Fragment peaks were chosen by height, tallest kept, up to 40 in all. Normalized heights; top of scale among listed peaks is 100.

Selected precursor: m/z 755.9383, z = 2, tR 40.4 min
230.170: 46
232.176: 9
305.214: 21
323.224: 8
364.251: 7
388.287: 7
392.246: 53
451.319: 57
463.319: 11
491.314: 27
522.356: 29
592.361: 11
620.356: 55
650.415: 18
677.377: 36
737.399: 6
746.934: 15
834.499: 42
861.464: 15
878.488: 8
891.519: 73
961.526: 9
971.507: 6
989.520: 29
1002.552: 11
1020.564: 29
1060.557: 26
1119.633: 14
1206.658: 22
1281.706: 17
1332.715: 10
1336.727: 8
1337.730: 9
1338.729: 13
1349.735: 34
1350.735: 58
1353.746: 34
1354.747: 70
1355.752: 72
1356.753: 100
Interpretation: [TMTpro]-SVEGPSQAK[TMTpro], 0.99
PTMs: a TMTpro tag on the N-terminus and a TMTpro tag on K9
Error: -1.8 ppm
Share of listed intensity explained: 53%
Backbone bonds with an ion: 7 of 8
Source protein: Filamin-A (FLNA, P21333)
Protein positions: 612-620
Precursor neutral mass: 1509.862 Da
Peptide ends: one end was not made by the enzyme
Annotated peaks: {"891.519": "y6", "451.319": "y1", "620.356": "b3", "392.246": "b1", "834.499": "y5", "677.377": "b4", "1020.564": "y7", "989.520": "b7", "522.356": "y2", "491.314": "b2", "1060.557": "b8", "305.214": "cleaved tag", "650.415": "y3", "861.464": "b6", "746.934": "precursor-H2O 2+", "1119.633": "y8", "592.361": "a3", "463.319": "a2", "1002.552": "y7-H2O", "961.526": "a7", "364.251": "a1", "971.507": "b7-H2O"}

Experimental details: Material from Homo sapiens was analysed. The digestion used trypsin. Spectra were recorded on Orbitrap Exploris 480 using HCD fragmentation.